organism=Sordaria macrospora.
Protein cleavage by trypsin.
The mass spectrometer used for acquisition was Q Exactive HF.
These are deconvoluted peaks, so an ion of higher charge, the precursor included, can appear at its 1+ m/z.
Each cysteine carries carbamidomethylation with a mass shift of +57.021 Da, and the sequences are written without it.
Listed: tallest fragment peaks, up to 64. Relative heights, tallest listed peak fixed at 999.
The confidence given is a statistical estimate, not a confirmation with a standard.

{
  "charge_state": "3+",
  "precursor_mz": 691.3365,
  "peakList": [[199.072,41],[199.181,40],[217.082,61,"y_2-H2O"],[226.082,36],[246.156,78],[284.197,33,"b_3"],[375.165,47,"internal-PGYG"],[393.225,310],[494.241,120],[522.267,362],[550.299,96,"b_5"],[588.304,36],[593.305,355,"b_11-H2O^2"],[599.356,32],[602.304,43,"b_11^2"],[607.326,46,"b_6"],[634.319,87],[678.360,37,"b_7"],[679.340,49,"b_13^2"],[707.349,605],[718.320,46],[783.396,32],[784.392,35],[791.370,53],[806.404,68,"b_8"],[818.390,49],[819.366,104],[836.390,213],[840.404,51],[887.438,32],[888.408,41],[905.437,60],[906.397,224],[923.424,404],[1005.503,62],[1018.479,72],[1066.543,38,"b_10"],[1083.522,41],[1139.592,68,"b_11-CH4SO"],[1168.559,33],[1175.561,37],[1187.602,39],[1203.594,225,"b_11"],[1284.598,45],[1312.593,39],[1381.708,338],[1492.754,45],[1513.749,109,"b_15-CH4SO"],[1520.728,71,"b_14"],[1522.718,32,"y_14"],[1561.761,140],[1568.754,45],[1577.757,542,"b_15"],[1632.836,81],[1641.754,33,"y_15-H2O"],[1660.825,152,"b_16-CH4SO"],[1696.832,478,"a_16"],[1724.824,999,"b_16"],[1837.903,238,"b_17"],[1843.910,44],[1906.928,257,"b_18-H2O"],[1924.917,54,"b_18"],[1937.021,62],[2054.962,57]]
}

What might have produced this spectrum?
{"IAVEHGAQM(+15.99)IHPGYGFLSE": "confident"}

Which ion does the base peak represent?
Peak m/z 1724.824 -> b_16: the first 16 residues (IAVEHGAQMIHPGYGF), charge 1+.

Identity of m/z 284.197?
The peak at m/z 284.197 is the ion b_3, which here means the first 3 residues (IAV), charge 1+.

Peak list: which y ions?
y14.

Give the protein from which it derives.
Pyruvate carboxylase (SMACR_05967, A0A8S8ZUM7), residues 92 to 110.